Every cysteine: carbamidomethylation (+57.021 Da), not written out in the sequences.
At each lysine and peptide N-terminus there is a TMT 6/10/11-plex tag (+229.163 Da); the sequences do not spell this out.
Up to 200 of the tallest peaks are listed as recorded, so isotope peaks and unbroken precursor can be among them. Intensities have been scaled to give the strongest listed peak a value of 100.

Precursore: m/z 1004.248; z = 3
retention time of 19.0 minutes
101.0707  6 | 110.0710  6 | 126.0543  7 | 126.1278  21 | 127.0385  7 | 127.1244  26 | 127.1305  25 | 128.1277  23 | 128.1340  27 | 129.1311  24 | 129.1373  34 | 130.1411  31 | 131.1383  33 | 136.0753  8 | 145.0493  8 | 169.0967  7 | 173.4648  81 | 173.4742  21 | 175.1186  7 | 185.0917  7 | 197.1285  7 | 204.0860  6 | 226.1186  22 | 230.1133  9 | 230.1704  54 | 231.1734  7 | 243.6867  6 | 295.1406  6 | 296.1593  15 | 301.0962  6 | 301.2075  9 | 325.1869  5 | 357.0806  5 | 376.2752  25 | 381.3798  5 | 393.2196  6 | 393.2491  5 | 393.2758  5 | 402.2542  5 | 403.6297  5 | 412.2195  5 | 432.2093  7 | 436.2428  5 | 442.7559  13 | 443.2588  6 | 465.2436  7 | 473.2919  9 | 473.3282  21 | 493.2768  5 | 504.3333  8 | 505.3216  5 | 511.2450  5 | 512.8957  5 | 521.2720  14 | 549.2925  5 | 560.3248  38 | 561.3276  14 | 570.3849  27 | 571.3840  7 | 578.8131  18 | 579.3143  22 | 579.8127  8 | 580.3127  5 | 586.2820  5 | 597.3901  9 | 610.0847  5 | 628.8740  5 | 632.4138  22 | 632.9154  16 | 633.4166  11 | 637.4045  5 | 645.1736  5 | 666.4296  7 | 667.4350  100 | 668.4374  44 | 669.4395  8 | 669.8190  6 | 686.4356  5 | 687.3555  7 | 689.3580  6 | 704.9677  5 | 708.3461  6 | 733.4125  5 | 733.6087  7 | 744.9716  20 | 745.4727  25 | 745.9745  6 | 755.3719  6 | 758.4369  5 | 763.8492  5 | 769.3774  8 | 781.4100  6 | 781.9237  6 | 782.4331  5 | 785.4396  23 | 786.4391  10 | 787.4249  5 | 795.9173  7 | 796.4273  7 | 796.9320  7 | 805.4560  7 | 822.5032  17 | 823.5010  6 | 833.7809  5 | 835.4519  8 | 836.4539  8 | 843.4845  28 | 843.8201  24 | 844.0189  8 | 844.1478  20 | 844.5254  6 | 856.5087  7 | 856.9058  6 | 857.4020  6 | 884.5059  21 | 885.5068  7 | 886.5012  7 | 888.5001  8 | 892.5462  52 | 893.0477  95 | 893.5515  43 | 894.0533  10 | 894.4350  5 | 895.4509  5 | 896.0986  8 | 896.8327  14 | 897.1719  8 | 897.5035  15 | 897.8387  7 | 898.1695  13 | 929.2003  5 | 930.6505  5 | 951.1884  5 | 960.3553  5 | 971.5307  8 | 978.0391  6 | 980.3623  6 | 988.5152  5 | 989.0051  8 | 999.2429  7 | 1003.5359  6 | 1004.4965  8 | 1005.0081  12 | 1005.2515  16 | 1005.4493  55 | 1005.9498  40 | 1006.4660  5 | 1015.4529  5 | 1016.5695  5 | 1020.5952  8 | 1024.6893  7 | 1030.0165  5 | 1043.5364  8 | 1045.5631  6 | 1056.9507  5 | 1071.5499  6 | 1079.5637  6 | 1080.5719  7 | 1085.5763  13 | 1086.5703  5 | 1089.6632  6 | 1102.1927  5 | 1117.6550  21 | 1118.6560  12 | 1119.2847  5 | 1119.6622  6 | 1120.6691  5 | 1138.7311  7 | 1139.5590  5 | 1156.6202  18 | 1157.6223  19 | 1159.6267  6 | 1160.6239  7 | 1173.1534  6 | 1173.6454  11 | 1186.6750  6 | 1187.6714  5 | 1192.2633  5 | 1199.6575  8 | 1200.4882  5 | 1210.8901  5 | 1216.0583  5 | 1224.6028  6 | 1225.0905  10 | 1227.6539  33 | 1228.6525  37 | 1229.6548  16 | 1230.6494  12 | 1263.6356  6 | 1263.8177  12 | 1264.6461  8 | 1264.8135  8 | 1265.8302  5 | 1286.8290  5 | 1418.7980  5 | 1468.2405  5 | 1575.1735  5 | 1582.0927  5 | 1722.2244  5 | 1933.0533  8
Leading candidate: ATASPQVSNAAPPTPQPAAKPPPK (99%)
Chemical formula: C127[13C]12H227N32[15N]3O38
Monoisotopic mass: 3009.7220 Da
Taxon: Chaetomium thermophilum
Stretches of unproven order: P5-Q6, P13-T14, P15-Q16, P17-A19
Interpreted peaks: 667.44 (y4+), 893.05 (y13++ isotope), 230.17 (tag ion), 892.55 (y13++), 668.44 (y4+ isotope), 893.55 (y13++ 2nd isotope), 560.32 (b4+), 1228.65 (b11+ isotope), 129.14 (tag reporter), 1227.65 (b11+), 131.14 (tag reporter), 130.14 (tag reporter), 128.13 (tag reporter), 570.38 (y3+), 127.12 (tag reporter), 745.47 (y10++ isotope), 376.28 (y1+), 127.13 (tag reporter), 129.13 (tag reporter), 128.13 (tag reporter), 785.44 (b6+), 632.41 (y8++), 473.33 (y2+), 126.13 (tag reporter), 884.51 (b7+), 744.97 (y10++), 1157.62 (b10+ isotope), 1156.62 (b10+), 822.50 (int PQPAAK), 632.92 (y8++ isotope), 1229.65 (b11+ 2nd isotope), 296.16 (int PPT), 521.27 (int PPTPQ), 561.33 (b4+ isotope), 1085.58 (b9+), 1230.65 (b11+ 3rd isotope), 1263.82 (y8+), 633.42 (y8++ 2nd isotope), 786.44 (b6+ isotope), 894.05 (y13++ 3rd isotope), 597.39 (int PAAK), 473.29 (b3+), 301.21 (b1+), 669.44 (y4+ 2nd isotope), 1020.60 (y16++), 504.33 (y5-NH3++), 844.02 (y12++), 971.53 (b8+), 1199.66 (a11+), 1264.81 (y8+ isotope), 885.51 (b7+ isotope), 1024.69 (y5+), 571.38 (y3+ isotope), 465.24 (int PQPAA), 856.51 (a7+), 231.17 (tag ion isotope), 745.97 (y10++ 2nd isotope), 823.50 (int PQPAAK isotope), 101.07 (imm(Q)), 844.53 (y12++ isotope), 1086.57 (b9+ isotope), 412.22 (int SPQV), 325.19 (int PQV), 402.25 (b2+)

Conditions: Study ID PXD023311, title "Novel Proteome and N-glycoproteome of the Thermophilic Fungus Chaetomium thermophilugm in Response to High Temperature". Species sampled: Thermochaetoides thermophila. Sample conditions: strain: CGMCC 3.17990; material: mycelium; medium: CCM medium; time: 3 days growth; temperature: 30, 50 and 55 °C mixed in one TMT set; fraction: 1. Digested with trypsin. Fragmentation: HCD; instrument: Q Exactive Plus.